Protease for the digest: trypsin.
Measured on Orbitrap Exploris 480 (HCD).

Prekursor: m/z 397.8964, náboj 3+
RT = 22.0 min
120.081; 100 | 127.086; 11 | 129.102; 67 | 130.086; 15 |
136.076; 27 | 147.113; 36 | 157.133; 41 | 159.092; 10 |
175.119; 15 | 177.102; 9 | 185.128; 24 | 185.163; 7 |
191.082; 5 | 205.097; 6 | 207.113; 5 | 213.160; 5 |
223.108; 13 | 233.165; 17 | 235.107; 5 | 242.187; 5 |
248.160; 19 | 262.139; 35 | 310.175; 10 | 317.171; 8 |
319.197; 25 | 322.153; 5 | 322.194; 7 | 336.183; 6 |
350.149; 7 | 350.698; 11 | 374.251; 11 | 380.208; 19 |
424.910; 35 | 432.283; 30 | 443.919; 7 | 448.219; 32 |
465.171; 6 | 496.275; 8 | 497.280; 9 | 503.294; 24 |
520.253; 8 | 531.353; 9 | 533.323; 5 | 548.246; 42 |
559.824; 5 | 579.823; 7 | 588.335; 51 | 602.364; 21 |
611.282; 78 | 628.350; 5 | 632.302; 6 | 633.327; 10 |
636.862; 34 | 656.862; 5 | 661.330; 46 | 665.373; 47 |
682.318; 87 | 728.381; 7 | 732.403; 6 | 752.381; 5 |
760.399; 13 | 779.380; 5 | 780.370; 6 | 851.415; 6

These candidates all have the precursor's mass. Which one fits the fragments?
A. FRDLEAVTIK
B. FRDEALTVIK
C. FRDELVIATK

It's C: FRDELVIATK. Matched b and y ions per candidate: 3 for A, 2 for B and 8 for C.

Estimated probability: 99%
Assigned peaks: 120.08 imm(F), 129.10 y1-H2O, 130.09 y1-NH3, 147.11 y1, 248.16 y2, 319.20 y3, 432.28 y4, 520.25 a4, 531.35 y5, 548.25 b4, 661.33 b5, 732.40 a6, 760.40 b6